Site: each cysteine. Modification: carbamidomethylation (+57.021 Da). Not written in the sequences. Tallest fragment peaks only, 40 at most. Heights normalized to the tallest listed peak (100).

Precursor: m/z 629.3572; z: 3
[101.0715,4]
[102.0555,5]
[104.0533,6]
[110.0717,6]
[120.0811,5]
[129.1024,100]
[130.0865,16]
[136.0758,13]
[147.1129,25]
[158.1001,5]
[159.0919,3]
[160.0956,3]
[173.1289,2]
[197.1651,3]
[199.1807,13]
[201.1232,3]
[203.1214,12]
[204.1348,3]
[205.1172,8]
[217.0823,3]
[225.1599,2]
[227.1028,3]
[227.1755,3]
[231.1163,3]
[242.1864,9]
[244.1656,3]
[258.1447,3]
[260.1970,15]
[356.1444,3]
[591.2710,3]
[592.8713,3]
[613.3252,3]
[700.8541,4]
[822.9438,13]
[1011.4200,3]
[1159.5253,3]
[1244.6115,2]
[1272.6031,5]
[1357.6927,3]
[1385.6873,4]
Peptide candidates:
1) LKSEDEPTRSLSGLILK, probability 90%
Modifications: none | Error: -1.2 ppm | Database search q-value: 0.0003 | Precursor neutral mass: 1885.050 Da | Order not fixed by the main ion series: L1-K2, S3-E6, P7-G13
Ions assigned:
102.06 immonium E
129.10 y1-H2O
130.09 y1-NH3
147.11 y1
225.16 b2-NH3
242.19 b2
258.14 internal LSG
260.20 y2
592.87 y11^2
700.85 b13^2
822.94 y15^2

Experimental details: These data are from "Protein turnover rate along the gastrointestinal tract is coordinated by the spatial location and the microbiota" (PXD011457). Taxonomy: Mus musculus. Sample details: fraction: SAX fraction pH 3. Digestion: trypsin. Fragmentation was carried out by HCD.